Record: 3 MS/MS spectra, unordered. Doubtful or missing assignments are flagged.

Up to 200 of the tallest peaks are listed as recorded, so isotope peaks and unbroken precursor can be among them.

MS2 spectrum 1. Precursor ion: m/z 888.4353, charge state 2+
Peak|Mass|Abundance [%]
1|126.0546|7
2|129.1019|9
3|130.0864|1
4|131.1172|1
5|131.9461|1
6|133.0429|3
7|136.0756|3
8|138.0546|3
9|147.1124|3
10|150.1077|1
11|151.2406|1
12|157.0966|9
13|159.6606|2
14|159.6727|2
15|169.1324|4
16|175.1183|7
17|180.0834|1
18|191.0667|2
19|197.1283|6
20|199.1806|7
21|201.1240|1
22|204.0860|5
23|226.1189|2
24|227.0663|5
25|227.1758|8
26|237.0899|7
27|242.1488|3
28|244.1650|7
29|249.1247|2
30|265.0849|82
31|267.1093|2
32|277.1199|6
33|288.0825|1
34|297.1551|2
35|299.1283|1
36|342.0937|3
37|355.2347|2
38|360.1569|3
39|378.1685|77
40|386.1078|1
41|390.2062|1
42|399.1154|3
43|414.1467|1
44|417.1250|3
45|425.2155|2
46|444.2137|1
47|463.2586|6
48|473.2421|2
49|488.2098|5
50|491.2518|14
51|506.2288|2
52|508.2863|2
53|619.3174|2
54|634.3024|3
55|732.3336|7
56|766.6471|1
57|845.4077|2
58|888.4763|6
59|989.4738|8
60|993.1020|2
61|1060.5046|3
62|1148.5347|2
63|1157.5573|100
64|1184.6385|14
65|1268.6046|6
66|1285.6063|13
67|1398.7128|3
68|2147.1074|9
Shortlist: {"TM[Dioxidation]LLQPAGSLGSYSYR": 0.90}
Monoisotopic mass: 1774.8560 Da; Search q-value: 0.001; From protein: Prostaglandin-H2 D-isomerase (PTGDS, P41222); Residues whose order the peaks leave open: T1-M2, G8-S9, G11-Y13, S14-Y15
What each peak is: 136.08 -> Imm-Y, 175.12 -> y1, 199.18 -> internal-LL-CO, 201.12 -> internal-SL, 226.12 -> internal-QP, 227.18 -> internal-LL, 237.09 -> a2, 242.15 -> internal-LQ, 249.12 -> internal-M[Dioxidation]L-CO, 265.08 -> b2, 277.12 -> internal-M[Dioxidation]L, 297.16 -> internal-QPA, 355.23 -> internal-LLQ, 360.16 -> b3-H2O, 378.17 -> b3, 390.21 -> internal-M[Dioxidation]LL, 425.22 -> y3, 463.26 -> a4, 473.24 -> b4-H2O, 491.25 -> b4, 619.32 -> b5, 634.30 -> y12-H2O^2, 732.33 -> y6, 845.41 -> y7, 989.47 -> y9, 1060.50 -> y10, 1157.56 -> y11, 1268.60 -> y12-NH3, 1285.61 -> y12, 1398.71 -> y13

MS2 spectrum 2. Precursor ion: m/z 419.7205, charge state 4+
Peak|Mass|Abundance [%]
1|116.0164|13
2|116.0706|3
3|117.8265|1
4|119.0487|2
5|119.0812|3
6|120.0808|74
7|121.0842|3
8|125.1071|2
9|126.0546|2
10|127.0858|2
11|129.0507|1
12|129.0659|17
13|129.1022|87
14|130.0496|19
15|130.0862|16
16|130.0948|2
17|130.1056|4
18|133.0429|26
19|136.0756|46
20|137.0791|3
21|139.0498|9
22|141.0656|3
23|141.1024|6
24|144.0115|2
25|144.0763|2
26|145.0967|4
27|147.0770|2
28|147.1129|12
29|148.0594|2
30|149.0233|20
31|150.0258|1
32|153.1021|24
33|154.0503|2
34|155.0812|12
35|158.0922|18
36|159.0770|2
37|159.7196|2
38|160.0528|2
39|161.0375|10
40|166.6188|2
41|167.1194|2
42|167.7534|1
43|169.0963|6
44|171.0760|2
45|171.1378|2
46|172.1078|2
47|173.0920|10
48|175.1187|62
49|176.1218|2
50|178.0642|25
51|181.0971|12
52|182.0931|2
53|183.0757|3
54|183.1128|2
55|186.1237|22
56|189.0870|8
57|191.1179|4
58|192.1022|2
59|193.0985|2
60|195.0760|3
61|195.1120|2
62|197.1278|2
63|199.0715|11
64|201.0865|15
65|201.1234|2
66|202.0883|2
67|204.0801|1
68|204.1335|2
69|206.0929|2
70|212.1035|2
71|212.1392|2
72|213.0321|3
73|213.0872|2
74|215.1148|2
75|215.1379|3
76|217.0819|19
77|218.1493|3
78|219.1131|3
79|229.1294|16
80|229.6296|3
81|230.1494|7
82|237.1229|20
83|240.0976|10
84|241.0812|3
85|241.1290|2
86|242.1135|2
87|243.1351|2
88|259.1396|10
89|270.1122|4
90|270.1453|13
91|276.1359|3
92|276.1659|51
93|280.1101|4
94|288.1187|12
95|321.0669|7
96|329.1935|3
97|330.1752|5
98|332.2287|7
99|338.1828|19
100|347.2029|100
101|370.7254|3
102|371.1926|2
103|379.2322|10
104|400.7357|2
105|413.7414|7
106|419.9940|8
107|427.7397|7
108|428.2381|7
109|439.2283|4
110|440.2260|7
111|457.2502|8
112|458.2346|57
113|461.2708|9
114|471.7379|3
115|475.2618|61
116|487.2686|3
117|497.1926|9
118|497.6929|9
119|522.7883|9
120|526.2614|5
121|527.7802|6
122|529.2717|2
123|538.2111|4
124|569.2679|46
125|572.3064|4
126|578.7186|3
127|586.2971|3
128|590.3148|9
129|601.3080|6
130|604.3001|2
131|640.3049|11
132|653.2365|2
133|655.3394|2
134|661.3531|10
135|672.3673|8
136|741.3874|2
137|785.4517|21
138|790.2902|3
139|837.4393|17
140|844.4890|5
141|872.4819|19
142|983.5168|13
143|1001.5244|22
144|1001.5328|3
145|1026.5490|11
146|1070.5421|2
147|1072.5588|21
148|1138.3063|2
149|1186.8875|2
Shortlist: {"[Carbamidomethyl]-TKKQELSEAEQATR": 0.30, "TKK[Carbamidomethyl]QELSEAEQATR": 0.25, "TKKQE[Carbamidomethyl]LSEAEQATR": 0.20}
What each peak is, assuming the first: 158.09 -> y1-NH3, 159.08 -> b1, 175.12 -> y1, 176.12 -> y1 13C, 229.13 -> y4-H2O^2, 229.63 -> y4-H2O^2 13C, 259.14 -> y2-NH3, 270.15 -> b2-NH3, 276.17 -> y2, 288.12 -> internal-SEA, 329.19 -> y3-H2O, 330.18 -> y3-NH3, 347.20 -> y3, 371.19 -> internal-QEL, 427.74 -> b7-H2O^2, 428.24 -> b7-H2O^2 13C, 457.25 -> y4-H2O, 458.23 -> y4-NH3, 475.26 -> y4, 527.78 -> b9-H2O^2, 586.30 -> y5-H2O, 601.31 -> b10^2, 604.30 -> y5, 655.34 -> b5-NH3, 672.37 -> b5, 785.45 -> b6, 844.49 -> a7, 872.48 -> b7, 983.52 -> b8-H2O, 1001.52 -> b8, 1072.56 -> b9

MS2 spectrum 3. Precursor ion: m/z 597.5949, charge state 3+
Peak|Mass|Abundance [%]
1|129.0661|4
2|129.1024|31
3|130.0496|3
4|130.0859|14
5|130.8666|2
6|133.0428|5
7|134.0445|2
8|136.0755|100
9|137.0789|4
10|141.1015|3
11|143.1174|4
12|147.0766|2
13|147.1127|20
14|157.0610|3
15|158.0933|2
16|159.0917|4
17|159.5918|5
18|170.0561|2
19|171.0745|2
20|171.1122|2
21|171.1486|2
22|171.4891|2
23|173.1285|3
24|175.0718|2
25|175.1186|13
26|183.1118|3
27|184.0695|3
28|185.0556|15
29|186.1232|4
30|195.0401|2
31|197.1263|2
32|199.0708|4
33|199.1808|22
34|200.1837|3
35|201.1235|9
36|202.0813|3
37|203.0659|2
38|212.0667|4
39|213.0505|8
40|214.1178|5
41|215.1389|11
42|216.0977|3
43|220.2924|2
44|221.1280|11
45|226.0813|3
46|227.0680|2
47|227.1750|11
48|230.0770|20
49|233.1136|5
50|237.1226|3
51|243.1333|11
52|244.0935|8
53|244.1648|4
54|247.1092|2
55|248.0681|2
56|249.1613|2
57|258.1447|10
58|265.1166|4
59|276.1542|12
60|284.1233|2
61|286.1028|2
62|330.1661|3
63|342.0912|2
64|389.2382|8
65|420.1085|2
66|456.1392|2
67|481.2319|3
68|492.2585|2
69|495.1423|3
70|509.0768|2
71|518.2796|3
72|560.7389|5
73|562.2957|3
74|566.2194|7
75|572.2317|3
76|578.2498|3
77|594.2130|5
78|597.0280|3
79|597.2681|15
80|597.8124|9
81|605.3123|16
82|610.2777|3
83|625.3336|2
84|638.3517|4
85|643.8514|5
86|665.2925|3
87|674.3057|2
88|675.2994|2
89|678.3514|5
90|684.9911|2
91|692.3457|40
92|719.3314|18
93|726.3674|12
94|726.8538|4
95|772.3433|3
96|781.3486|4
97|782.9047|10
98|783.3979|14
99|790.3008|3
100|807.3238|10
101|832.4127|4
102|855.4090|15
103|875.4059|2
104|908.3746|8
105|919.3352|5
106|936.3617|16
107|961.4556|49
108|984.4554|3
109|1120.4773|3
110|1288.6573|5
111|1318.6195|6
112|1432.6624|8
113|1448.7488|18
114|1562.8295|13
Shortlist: unidentified

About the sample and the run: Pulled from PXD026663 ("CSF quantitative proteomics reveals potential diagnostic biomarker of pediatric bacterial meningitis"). The specimen is from Homo sapiens. Protease used: trypsin. Instrument = Q Exactive. Fragment m/z values are singly charged equivalents where a charge could be assigned, and as recorded otherwise.